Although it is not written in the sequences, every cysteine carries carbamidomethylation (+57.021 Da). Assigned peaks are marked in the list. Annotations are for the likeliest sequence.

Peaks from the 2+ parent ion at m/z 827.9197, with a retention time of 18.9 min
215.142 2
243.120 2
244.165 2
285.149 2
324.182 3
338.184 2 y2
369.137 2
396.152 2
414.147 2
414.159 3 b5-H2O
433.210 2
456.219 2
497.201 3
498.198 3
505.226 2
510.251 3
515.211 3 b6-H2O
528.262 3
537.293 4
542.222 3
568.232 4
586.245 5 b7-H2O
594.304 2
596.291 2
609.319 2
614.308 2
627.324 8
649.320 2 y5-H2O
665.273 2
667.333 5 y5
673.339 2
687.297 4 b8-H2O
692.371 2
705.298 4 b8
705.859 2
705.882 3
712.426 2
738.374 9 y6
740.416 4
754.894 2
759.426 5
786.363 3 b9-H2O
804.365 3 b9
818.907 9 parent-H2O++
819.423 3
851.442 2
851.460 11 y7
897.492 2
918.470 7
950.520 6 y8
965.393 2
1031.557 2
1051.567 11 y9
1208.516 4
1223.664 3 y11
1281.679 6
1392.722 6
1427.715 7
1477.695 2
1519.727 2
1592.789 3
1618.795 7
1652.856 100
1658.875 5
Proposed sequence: GDGTTTATVLAESIYR, probable, 90%
Modified residues: none; Elemental formula: C70H115N19O27; Calculated mass: 1653.8210 Da; Matched intensity: 25%; Bonds covered: 7 of 15; Protein: Chaperonin GroEL (groEL, B2UKV8); Location: 85-100; Organism: Akkermansia muciniphila

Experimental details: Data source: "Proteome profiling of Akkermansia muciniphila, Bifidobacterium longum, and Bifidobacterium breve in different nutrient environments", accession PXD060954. The biological source of the sample is Akkermansia muciniphila ATCC BAA-835. Sample conditions: strain: ATCC BAA-835; treatment: monoculture; medium: BHI base medium; material: cell pellet; time: 24 h. Cleavage enzyme: trypsin. Tandem mass spectra were obtained on timsTOF Pro.